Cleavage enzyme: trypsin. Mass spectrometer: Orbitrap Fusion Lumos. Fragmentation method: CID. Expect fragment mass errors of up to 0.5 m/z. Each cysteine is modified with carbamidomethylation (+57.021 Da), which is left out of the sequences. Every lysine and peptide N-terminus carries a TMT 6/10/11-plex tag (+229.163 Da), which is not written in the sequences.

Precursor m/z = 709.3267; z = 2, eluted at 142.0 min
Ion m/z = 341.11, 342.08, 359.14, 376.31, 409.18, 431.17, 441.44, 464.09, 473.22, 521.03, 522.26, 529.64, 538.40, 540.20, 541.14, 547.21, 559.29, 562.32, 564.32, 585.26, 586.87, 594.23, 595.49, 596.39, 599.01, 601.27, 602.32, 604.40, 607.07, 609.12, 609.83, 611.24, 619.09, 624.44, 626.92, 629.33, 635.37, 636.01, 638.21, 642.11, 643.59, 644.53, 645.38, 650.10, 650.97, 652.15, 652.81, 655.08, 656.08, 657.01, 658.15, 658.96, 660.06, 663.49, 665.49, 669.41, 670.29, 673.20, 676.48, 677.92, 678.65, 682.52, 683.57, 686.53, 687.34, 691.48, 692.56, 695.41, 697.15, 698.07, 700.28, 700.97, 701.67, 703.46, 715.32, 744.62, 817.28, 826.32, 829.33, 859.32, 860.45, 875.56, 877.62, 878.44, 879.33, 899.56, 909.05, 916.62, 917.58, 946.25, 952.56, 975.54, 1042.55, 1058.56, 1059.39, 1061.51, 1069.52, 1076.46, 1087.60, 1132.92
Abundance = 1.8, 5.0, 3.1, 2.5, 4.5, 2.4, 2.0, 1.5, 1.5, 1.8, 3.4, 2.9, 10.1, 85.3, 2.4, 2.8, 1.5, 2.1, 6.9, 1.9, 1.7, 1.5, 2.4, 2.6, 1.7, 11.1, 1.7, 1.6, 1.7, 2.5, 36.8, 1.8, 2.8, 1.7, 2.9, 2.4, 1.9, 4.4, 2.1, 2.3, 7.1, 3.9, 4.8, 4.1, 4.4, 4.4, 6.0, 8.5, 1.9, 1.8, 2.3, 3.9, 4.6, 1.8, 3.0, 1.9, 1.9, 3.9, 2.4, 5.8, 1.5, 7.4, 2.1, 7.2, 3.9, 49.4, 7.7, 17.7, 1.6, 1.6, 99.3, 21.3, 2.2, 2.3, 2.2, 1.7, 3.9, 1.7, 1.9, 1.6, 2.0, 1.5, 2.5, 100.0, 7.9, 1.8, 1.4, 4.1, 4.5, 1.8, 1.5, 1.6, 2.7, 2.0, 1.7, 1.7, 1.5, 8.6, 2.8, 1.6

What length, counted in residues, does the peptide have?
A total of 9 residues.

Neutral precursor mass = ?
The neutral mass is 1416.639 Da, from (m/z − 1.00728) × 2.

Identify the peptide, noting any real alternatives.
EIENYPTCY
Match probability: 99%

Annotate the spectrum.
342.08 y2
359.14 b1
522.26 y4-H2O
540.20 y4
541.14 y4 M+1
601.27 b3
602.32 b3 M+1
700.28 precursor-H2O++
715.32 b4
817.28 y6
860.45 b5-H2O
878.44 b5
879.33 b5 M+1
1076.46 b7

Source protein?
Gamma-soluble NSF attachment protein (Napg, A6IXL2), residues 186 to 194; it is shared, with other genes numbering 1.

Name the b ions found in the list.
b1, b3, b4, b5 and b7.

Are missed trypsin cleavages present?
Missed cleavages: none.